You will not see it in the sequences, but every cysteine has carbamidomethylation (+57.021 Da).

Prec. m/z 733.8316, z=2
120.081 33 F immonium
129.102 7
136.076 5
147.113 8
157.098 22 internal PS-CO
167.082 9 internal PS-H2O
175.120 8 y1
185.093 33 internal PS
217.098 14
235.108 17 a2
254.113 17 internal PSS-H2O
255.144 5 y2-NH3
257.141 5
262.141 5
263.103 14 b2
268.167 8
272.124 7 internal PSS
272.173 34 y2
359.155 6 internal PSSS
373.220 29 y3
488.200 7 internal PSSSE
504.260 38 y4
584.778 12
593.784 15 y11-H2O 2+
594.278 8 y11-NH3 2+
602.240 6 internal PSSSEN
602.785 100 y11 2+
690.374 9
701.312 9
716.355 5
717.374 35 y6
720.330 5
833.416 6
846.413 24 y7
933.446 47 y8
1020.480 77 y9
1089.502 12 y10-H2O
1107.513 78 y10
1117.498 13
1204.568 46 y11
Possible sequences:
1) FDPSSSENVMTPR, probability 99%
Modifications: none
Precursor mass error: -1.4 ppm
Share of listed intensity explained: 87%
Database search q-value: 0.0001
Observed mass: 1465.649 Da
Residues the ladder does not order: F1-D2, N8-V9

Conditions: Proteins were digested with trypsin. Dissociation method: HCD.